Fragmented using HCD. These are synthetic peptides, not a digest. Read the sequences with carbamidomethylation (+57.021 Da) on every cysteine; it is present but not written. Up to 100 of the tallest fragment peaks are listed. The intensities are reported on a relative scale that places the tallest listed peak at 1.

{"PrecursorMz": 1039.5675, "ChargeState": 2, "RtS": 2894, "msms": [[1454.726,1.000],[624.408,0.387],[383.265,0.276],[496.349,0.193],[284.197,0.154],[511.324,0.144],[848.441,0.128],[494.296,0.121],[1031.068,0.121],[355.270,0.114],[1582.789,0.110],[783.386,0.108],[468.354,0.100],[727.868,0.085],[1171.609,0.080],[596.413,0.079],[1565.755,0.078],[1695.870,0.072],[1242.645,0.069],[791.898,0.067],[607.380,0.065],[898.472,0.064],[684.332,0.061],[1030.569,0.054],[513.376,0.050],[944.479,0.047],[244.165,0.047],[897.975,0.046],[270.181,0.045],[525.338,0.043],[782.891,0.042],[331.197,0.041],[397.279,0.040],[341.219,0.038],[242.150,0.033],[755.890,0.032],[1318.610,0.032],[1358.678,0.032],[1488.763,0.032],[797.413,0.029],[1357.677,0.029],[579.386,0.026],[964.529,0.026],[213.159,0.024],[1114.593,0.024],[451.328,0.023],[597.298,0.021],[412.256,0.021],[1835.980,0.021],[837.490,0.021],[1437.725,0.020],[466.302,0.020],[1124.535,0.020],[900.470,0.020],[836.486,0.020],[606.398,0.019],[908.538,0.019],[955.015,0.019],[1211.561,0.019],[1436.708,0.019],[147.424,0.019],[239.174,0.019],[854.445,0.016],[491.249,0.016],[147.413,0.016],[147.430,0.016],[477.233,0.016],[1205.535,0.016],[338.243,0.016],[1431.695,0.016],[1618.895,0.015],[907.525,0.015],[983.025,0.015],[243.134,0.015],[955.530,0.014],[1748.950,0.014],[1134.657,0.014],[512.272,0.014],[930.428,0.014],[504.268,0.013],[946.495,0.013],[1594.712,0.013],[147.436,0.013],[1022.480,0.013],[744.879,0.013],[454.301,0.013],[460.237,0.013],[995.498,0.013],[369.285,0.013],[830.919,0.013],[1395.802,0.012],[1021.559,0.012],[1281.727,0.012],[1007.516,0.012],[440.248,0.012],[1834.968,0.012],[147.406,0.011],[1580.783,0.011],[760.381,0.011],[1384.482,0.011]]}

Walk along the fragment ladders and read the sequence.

Since the precursor at m/z 1039.5675 has charge 2+, its neutral mass is 2077.120 Da.

The y-ion series, read from the C-terminus, with a start of 19.018 (water plus a proton):
y2 244.165: +225.147 = tentatively K + P, order unknown
y3 331.197: +87.032 = S
y4 460.237: +129.040 = E
y5 597.298: +137.061 = H
y6 684.332: +87.034 = S
y7 797.413: +113.081 = L/I
y8 944.479: +147.066 = F
y10 1114.593: +170.114 = tentatively A + V, or G + L/I, order unknown
y11 1171.609: +57.016 = G
y12 1242.645: +71.036 = A
y13 1357.677: +115.032 = D
y14 1454.726: +97.049 = P
y15 1582.789: +128.063 = Q
y16 1695.870: +113.081 = L/I
The whole peptide (MH+) lies 382.26 above the last y ion, matching an open gap

The b ions, taken from the N-terminus, build up from a proton (1.007):
b ion 284.197: +283.190 = an open gap
b ion 383.265: +99.068 = V
b ion 496.349: +113.084 = L/I
b ion 624.408: +128.059 = Q
b ion 836.486: +212.078 = tentatively D + P, order unknown
b ion 907.525: +71.039 = A
b ion 1021.559: +114.034 = a mass that would fit N, or G + G
b ion 1134.657: +113.098 = L/I
b ion 1281.727: +147.070 = F
b ion 1618.895: +337.168 = an open gap
b ion 1834.968: +216.073 = tentatively D + T, or E + S, order unknown
What is left from the last b ion to MH+ less water: 225.15 = tentatively K + P, order unknown

The complement of y 1114.593 lies 57.02 from b 1021.559: G

These singly charged ions give only part of the sequence: (283.190 Da)VLQPDAGGLFLSHES(225.147 Da). Each L may be isoleucine.

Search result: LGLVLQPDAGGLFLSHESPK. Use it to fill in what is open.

Gap 283.190 -> LGL (283.190)
Gap 225.147 -> PK (225.148)
The peptide's calculated mass is 2077.121 Da.

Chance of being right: 0.99
Assignments:
- 213.16: LV internal
- 242.15: LQ internal
- 244.17: y2
- 270.18: GLV internal
- 284.20: b3
- 331.20: y3
- 341.22: VLQ internal
- 355.27: a4
- 383.27: b4
- 454.30: LVLQ internal
- 460.24: y4
- 468.35: a5
- 496.35: b5
- 596.41: a6
- 597.30: y5
- 606.40: b6-H2O
- 607.38: b6-NH3
- 624.41: b6
- 684.33: y6
- 727.87: y14++
- 782.89: y15-H2O++
- 783.39: y15-NH3++
- 791.90: y15++
- 797.41: y7
- 836.49: b8
- 837.49: b8 13C
- 848.44: y16++
- 897.98: y17++
- 898.47: y17++ 13C
- 907.53: b9
- 944.48: y8
- 983.03: y19++
- 1021.56: b11
- 1030.57: precursor-H2O++
- 1031.07: precursor-H2O++ 13C
- 1114.59: y10
- 1134.66: b12
- 1171.61: y11
- 1242.65: y12
- 1281.73: b13
- 1357.68: y13
- 1358.68: y13 13C
- 1436.71: y14-H2O
- 1454.73: y14
- 1565.76: y15-NH3
- 1582.79: y15
- 1618.90: b16
- 1695.87: y16
- 1834.97: b18
- 1835.98: b18 13C